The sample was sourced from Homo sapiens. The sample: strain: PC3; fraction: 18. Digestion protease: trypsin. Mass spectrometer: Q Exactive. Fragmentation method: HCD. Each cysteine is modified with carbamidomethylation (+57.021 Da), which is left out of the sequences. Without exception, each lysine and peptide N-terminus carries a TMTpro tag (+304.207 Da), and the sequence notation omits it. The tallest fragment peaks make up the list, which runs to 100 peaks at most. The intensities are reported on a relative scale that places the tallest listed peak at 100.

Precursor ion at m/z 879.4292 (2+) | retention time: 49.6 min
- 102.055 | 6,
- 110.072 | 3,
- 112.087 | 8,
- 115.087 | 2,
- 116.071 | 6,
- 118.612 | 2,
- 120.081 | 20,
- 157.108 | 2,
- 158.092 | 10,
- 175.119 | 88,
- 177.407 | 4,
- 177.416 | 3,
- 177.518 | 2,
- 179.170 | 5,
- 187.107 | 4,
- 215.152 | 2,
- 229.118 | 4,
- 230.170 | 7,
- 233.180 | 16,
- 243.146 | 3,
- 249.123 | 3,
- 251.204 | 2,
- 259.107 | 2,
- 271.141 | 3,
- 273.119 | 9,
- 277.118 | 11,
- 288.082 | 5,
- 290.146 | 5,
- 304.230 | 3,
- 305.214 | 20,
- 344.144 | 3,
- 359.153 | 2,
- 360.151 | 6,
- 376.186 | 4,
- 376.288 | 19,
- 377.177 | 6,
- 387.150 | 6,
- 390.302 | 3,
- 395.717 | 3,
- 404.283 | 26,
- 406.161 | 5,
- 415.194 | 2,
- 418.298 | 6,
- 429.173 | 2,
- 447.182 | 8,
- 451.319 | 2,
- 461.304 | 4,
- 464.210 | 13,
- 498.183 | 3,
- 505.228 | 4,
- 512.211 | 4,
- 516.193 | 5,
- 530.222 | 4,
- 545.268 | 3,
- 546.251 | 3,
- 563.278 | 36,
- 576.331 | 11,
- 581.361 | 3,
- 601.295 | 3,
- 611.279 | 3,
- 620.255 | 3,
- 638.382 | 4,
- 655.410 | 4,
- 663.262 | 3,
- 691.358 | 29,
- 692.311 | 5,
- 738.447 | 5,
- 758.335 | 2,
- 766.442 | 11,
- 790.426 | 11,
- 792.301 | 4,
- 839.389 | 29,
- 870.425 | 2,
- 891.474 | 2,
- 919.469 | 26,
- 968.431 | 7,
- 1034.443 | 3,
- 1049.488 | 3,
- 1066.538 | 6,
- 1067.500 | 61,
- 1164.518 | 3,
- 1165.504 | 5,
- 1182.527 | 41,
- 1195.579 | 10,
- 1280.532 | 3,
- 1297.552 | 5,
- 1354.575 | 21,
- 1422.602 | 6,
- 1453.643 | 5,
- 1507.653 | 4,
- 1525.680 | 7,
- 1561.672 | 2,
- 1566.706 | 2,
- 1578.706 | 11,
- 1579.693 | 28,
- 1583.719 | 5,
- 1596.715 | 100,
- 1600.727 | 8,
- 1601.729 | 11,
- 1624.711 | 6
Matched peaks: imm E = 102.06 | imm R-NH3 = 112.09 | imm F = 120.08 | y1-H2O+ = 157.11 | y1-NH3+ = 158.09 | y1+ = 175.12 | VS internal = 187.11 | VE internal = 229.12 | EF-CO internal = 249.12 | EF-H2O internal = 259.11 | y2-NH3+ = 273.12 | EF internal = 277.12 | GDD internal = 288.08 | y2+ = 290.15 | tag ion = 305.21 | DVE internal = 344.14 | y3-NH3+ = 360.15 | VEF internal = 376.19 | a1+ = 376.29 | y3+ = 377.18 | GDDV internal = 387.15 | b1+ = 404.28 | EFE internal = 406.16 | y4-NH3+ = 447.18 | b2+ = 461.30 | y4+ = 464.21 | VEFE internal = 505.23 | y5-H2O+ = 545.27 | y5-NH3+ = 546.25 | y5+ = 563.28 | b3+ = 576.33 | b4+ = 691.36 | b5+ = 790.43 | y7+ = 839.39 | precursor-H2O++ = 870.43 | a6+ = 891.47 | b6+ = 919.47 | y8+ = 968.43 | y9-H2O+ = 1049.49 | b7+ = 1066.54 | y9+ = 1067.50 | y10-H2O+ = 1164.52 | y10-NH3+ = 1165.50 | y10+ = 1182.53 | b8+ = 1195.58 | y11-NH3+ = 1280.53 | y11+ = 1297.55 | y12+ = 1354.58
Match: VGDDVEFEVSSDR 0.99
Mods: only the fixed ones; Formula: C68[13C]7H117N17[15N]2O29; Calculated monoisotopic mass: 1756.8440 Da; Mass error: -0.1 ppm; Backbone bonds with an ion: 12 of 12; Organism: Homo sapiens; Stretches of unproven order: none